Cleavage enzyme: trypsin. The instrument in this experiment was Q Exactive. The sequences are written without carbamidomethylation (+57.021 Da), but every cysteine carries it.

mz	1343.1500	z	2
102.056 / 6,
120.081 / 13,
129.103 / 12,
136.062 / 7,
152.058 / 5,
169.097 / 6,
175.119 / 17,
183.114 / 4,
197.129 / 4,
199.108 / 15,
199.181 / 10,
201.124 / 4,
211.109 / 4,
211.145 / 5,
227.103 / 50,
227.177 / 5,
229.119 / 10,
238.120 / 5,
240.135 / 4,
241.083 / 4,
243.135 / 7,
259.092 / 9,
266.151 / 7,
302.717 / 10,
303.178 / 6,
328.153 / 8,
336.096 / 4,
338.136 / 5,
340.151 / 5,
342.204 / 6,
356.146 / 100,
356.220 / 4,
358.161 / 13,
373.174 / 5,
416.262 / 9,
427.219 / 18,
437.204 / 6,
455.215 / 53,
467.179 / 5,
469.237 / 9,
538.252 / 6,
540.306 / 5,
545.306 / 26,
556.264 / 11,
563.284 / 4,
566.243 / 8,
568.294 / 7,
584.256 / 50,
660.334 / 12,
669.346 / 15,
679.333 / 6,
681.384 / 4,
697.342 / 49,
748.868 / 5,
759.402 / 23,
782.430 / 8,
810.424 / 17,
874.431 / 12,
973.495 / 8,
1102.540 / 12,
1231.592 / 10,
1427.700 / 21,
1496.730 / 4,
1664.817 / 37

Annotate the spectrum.
imm E 102.056, y1 175.119, a2 199.181, b2 227.177, y2 303.178, internal PAS(+79.97) 336.096, internal PEE-H2O 338.136, internal EEV-H2O 340.151, internal VEL 342.204, internal PEE 356.146, internal EEV 358.161, y3 416.262, internal PEEV 455.215, y4 545.306, internal PEEVE 584.256, y5 660.334, b6 681.384, internal PEEVEL 697.342, y13-H3PO4 2+ 748.868, y6 759.402, a7 782.430, b7 810.424, y7 874.431, y8 973.495, y9 1102.540, y10 1231.592, y12 1427.700, y13-H3PO4 1496.730, y15-H3PO4 1664.817

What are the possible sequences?
1. IIPEEVELPAS(+79.97)PVEEVDVDELQR - 99%

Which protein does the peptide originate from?
Involucrin repeat protein (NCU02793, V5IRA6), residues 7504 to 7526.

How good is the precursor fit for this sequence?
By calculation the m/z is 1343.1490, which means an error of +0.8 ppm.

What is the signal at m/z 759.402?
The peak at m/z 759.402 belongs to y6, i.e. the last 6 residues (VDELQR), charge 1+.